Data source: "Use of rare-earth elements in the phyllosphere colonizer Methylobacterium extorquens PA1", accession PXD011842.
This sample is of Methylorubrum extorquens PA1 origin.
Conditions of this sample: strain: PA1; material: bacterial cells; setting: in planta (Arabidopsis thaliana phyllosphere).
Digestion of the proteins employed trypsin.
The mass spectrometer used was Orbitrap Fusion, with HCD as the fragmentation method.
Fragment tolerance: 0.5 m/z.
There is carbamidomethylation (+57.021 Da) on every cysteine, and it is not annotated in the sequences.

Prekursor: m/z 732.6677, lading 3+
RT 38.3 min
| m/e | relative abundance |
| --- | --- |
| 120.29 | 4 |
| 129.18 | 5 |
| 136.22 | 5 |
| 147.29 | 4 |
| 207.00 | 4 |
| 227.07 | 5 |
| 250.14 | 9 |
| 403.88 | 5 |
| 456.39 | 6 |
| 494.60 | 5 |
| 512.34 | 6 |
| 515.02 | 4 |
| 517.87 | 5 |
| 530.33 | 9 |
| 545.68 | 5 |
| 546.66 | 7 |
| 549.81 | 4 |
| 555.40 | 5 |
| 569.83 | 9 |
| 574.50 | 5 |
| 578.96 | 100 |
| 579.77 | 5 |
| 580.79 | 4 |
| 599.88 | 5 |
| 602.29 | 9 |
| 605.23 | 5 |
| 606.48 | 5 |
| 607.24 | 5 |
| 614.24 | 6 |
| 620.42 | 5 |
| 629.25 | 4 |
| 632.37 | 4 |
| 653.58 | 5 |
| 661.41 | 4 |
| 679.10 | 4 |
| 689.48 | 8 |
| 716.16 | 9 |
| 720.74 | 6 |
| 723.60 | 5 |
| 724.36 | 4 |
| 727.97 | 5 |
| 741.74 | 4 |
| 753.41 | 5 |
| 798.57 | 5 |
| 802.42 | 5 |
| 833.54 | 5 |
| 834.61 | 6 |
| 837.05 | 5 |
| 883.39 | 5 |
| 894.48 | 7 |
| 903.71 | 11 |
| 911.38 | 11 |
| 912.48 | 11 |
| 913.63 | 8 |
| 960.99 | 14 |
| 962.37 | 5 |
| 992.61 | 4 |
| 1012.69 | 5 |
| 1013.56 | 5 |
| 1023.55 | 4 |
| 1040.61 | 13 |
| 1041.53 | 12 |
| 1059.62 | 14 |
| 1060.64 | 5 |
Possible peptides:
1. FYRGDTGNEPPENLSDEAGK | 99%
PTMs: none
Theoretical neutral mass: 2194.9767 Da
Precursor mass error: +2.1 ppm
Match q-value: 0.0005
Observed mass: 2194.981 Da
Order not shown by the fragments: F1-G4, D5-N8, P11-E12, N13-L14, S15-G19
Marked peaks: 136.22 = immonium Y, 147.29 = y1+, 530.33 = y10++, 578.96 = y11++, 606.48 = y6+, 833.54 = y8+, 837.05 = y16++, 894.48 = b8-NH3+, 911.38 = b8+, 1023.55 = b9-NH3+, 1040.61 = b9+, 1059.62 = y10+, 1060.64 = y10+ isotope